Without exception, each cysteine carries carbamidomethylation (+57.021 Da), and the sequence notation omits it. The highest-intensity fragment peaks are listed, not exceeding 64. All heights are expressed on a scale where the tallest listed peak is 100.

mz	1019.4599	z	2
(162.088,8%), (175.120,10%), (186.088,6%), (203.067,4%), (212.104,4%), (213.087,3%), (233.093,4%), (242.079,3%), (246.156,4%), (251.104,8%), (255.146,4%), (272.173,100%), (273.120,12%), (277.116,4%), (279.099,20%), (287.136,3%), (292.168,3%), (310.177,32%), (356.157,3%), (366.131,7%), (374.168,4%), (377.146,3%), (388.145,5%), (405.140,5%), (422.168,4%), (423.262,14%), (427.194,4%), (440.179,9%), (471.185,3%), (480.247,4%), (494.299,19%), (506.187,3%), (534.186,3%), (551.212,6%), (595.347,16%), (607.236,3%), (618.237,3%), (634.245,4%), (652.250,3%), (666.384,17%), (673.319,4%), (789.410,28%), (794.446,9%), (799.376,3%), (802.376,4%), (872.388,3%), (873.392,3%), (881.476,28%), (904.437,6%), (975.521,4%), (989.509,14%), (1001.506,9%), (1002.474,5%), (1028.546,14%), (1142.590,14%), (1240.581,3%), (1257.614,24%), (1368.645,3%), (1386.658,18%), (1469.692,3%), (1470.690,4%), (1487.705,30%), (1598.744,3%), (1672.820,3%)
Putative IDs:
  YDSGQTEDNFSQATALYK, probability 99%
Formula: C88H128N22O34 | Monoisotopic mass: 2036.8963 Da | Mass error: +4.4 ppm | Share of listed intensity explained: 58% | Observed mass: 2036.905 Da
Labelled peaks:
internal-GQ: 186.09
internal-DS: 203.07
a2: 251.10
internal-SGQ: 273.12
b2: 279.10
internal-GQT: 287.14
y2-H2O: 292.17
y2: 310.18
b3: 366.13
internal-SGQT: 374.17
internal-DNF: 377.15
internal-DSGQ: 388.15
b4-H2O: 405.14
y3: 423.26
y4: 494.30
internal-EDNF: 506.19
b5-NH3: 534.19
b5: 551.21
y5: 595.35
b6-H2O: 634.25
y6: 666.38
y7: 794.45
y14-H2O++: 799.38
y8: 881.48
y9: 1028.55
y10: 1142.59
y11-NH3: 1240.58
y11: 1257.61
y12-H2O: 1368.65
y12: 1386.66
y13-H2O: 1469.69
y13-NH3: 1470.69
y13: 1487.71
y14-NH3: 1598.74

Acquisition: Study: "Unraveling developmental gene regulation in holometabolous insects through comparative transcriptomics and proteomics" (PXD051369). The sample originates from Bombyx mori. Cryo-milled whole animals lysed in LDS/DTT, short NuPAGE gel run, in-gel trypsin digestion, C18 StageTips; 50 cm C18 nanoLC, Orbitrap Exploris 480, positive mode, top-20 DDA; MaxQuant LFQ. Experimental condition: material: whole animal; time: pupa, day 3 post-pupation; stage: pupa. The proteins had been digested by trypsin. The spectra come from Orbitrap Exploris 480, and fragmentation was by HCD.